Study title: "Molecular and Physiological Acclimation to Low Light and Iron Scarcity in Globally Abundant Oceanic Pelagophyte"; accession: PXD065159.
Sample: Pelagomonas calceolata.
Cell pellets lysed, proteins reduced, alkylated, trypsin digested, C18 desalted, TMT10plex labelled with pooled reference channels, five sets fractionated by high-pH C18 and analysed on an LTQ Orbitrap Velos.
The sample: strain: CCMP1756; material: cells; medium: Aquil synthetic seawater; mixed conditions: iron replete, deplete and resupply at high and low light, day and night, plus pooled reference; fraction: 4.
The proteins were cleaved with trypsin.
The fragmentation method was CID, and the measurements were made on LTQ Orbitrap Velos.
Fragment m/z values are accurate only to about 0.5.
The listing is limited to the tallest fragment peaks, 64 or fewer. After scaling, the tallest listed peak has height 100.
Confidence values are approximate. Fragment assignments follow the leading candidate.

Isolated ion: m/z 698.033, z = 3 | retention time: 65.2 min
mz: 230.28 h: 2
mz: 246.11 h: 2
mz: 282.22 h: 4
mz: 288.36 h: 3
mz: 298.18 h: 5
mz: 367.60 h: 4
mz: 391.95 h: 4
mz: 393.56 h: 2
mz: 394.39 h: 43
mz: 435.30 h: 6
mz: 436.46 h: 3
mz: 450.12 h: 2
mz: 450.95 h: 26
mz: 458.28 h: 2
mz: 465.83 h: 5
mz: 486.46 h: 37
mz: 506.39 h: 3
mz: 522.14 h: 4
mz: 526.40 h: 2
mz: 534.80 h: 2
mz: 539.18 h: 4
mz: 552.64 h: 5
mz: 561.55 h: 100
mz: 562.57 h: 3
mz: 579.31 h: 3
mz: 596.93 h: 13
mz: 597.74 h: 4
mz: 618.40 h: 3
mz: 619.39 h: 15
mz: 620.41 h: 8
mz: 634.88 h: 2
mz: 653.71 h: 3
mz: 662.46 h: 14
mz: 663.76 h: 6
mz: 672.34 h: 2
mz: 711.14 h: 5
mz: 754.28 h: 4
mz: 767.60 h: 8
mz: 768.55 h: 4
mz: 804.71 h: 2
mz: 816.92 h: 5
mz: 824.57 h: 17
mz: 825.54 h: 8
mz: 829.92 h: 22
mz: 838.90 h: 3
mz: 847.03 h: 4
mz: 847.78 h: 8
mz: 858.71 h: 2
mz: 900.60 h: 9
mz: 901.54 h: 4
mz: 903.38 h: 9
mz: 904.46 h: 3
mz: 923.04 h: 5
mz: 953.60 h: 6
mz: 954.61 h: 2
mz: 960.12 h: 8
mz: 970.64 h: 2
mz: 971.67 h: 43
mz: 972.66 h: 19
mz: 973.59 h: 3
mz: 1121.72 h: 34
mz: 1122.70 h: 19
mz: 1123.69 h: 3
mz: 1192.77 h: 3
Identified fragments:
m/z 288.36: y2
m/z 435.30: y3
m/z 506.39: y4
m/z 620.41: y5
m/z 767.60: y6
m/z 824.57: y7
m/z 1121.72: y10
m/z 561.55: y10 2+
m/z 1192.77: y11
m/z 596.93: y11 2+
m/z 653.71: y12 2+
m/z 619.39: b4
m/z 394.39: b6 2+
m/z 900.60: b7
m/z 450.95: b7 2+
m/z 971.67: b8
m/z 486.46: b8 2+
m/z 903.38: b16 2+
m/z 662.46: a5
m/z 768.55: y6 isotope
m/z 825.54: y7 isotope
m/z 901.54: b7 isotope
m/z 972.66: b8 isotope
m/z 1122.70: y10 isotope
Potential peptides:
1. [TMT6plex]-C[Carbamidomethyl]TAGAPLAPAEGFNAFLR: secure
Elemental formula: C91[13C]4H147N24[15N]O26S | Explained intensity: 73% | From protein: ABC transporter domain-containing protein (PECAL_5P09210, A0A8J2SYQ7) | Stretches of unproven order: C1-G4, A5-P6, P9-E11, L17-R18